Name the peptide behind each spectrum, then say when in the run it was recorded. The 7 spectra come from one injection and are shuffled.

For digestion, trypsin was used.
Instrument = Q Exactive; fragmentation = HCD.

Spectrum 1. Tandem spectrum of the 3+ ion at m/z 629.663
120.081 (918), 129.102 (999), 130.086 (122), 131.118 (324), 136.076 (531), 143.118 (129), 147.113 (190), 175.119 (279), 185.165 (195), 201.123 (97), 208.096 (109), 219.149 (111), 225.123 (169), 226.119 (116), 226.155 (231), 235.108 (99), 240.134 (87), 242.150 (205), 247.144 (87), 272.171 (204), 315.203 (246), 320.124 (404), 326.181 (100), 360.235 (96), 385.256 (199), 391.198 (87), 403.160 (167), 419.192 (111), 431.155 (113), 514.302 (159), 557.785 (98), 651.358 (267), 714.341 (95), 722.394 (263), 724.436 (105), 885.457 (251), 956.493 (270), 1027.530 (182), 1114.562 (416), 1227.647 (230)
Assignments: y1 +R at 175.119; y2 +P at 272.171; y3 +L at 385.256; y4 +E at 514.302; y5 +H at 651.358; y5^2 at 326.181; y6 +A at 722.394; y7 +Y at 885.457; y8 +A at 956.493; y9 +A at 1027.530; y10 +S at 1114.562; y10^2 at 557.785; y11 +L at 1227.647; b2 +IQ at 242.150; b2-17 at 225.123; int. LS at 201.123; int. FV-28 at 219.149; int. AY at 235.108; int. FV at 247.144; int. GDF at 320.124; int. GDFV at 419.192; imm F at 120.081; imm Y at 136.076
Putative IDs:
1) IQGDFVLSAAYAHELPR (0.99)
Eluted at 41.1 min

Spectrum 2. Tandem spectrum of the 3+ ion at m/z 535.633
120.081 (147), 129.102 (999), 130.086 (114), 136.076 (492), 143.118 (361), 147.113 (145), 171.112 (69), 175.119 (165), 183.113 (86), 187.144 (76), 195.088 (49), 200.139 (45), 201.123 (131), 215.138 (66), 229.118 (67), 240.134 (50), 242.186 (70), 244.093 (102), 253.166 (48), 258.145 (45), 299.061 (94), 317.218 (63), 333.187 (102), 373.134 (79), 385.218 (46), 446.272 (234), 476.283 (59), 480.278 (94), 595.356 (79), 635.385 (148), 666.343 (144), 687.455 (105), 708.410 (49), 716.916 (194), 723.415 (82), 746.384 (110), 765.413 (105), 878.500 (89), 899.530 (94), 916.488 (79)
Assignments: y1 +K at 147.113; y3 +GL at 317.218; y4 +Y at 480.278; y6 +GE at 666.343; y7 +V at 765.413; y8 +L at 878.500; b2 +LD at 229.118; y1-18 at 129.102; y1-17 at 130.086; y2-18 at 242.186; a2 at 201.123; int. DQE at 373.134; imm Y at 136.076
Putative IDs:
1) LDQELKLVGEYGLK (0.99)
Likely interfering peptide: GLYTLRPDLKITGR (3+), giving b2 at 171.112; y1 at 175.119; y3 at 333.187; y4 at 446.272; y6 at 687.455; y8 at 899.530; b8 at 916.488
Eluted at 43.1 min

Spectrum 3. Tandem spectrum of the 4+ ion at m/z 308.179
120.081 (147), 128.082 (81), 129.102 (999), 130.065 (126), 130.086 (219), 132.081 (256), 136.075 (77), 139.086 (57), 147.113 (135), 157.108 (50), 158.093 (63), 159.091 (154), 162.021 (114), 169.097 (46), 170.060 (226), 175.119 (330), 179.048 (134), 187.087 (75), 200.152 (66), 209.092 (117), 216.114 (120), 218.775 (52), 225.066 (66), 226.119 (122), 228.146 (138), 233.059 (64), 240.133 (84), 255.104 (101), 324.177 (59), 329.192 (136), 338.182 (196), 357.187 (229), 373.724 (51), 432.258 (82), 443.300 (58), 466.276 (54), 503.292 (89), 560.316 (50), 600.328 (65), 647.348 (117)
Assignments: y1 +R at 175.119; y3 +EK at 432.258; y4 +Q at 560.316; y5 +S at 647.348; y5^2 at 324.177; b2 +RA at 228.146; b3 +E at 357.187; y1-18 at 157.108; y1-17 at 158.093; a2 at 200.152; a3 at 329.192
Putative IDs:
1) RAEILSQEKR (0.99)
Eluted at 36.8 min

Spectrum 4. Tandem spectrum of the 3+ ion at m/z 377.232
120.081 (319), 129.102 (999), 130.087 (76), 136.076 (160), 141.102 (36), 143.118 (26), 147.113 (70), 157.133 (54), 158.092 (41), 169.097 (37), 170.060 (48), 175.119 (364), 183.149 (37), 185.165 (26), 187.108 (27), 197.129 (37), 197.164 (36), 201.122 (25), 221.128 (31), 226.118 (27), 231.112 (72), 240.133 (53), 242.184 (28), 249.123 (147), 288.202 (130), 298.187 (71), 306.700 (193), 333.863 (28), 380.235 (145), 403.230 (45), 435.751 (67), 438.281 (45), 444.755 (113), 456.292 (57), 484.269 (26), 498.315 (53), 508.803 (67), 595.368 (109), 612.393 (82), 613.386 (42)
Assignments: y1 +R at 175.119; y5 at 612.393; y5^2 at 306.700; y6^2 +F at 380.235; y7^2 +E at 444.755; y8^2 +K at 508.803; b2 +LK at 242.184; y1-17 at 158.092; y4-17 at 498.315; y5-17 at 595.368; y5-17^2 at 298.187; y7-18^2 at 435.751; int. PA-28 at 141.102; int. PA at 169.097; int. PALR at 438.281; imm F at 120.081
Putative IDs:
1) LKEFPALRR (0.99)
Eluted at 50.0 min

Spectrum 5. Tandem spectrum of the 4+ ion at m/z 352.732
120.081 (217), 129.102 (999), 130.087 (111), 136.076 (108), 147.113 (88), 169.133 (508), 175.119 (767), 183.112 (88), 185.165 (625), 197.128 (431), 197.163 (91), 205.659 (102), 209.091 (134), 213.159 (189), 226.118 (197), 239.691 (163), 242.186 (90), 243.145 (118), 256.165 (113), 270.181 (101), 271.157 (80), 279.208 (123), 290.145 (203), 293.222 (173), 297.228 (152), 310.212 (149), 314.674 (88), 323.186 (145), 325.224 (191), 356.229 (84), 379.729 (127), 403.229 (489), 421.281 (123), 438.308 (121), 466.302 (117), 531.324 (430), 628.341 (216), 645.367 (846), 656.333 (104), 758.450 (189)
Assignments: y1 +R at 175.119; y2 +D at 290.145; y3 +I at 403.229; y4 +K at 531.324; y5 +N at 645.367; y5^2 at 323.186; y6 +I at 758.450; y6^2 at 379.729; b2 +IK at 242.186; b4 +PV at 438.308; y5-17 at 628.341; y5-17^2 at 314.674; b4-17 at 421.281; int. PV-28 at 169.133; int. VL-28 at 185.165; int. PV at 197.128; int. VL at 213.159; int. NK at 243.145; int. PVL at 310.212; int. KPV at 325.224; int. INK at 356.229
Putative IDs:
1) IKPVLVINKIDR (0.99)
Eluted at 51.0 min

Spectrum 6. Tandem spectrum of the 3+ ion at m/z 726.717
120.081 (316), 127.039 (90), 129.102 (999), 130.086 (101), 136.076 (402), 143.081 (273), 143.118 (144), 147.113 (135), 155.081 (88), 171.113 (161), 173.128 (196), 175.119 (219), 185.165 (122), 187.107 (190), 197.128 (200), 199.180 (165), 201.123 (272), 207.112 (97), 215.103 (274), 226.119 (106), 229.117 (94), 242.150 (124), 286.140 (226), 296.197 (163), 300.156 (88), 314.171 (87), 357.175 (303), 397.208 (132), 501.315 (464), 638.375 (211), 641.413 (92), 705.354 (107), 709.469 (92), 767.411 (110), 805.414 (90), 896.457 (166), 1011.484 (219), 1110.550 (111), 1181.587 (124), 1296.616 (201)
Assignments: y1 +K at 147.113; y4 +PRT at 501.315; y5 +H at 638.375; y6 +E at 767.411; y7 +E at 896.457; y8 +D at 1011.484; y9 +V at 1110.550; y10 +A at 1181.587; y11 +D at 1296.616; y12^2 +I at 705.354; y14^2 +SL at 805.414; b2 +AA at 143.081; b3 +V at 242.150; b4 +D at 357.175; y1-18 at 129.102; y1-17 at 130.086; int. AVD at 286.140; int. IDA at 300.156; int. VDV at 314.171
Putative IDs:
1) AAVDVLSLIDAVDEEHPRTK (0.99)
Eluted at 49.9 min

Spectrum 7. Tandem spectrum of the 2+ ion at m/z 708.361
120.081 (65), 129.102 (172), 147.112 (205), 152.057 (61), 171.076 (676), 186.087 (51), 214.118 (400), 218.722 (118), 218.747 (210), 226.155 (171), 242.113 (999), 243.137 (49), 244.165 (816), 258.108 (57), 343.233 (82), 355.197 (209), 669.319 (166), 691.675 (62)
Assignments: y1 +K at 147.112; y2 +P at 244.165; y3 +V at 343.233; b2 +[Acetyl]-AG at 171.076; b3 +A at 242.113; b4 +L at 355.197; b7 +ENA at 669.319; y1-18 at 129.102; y2-18 at 226.155; a3 at 214.118; int. NA at 186.087; int. EQ at 258.108; imm F at 120.081
Putative IDs:
1) [Acetyl]-AGALENAEQFVPK (0.99)
Eluted at 20.1 min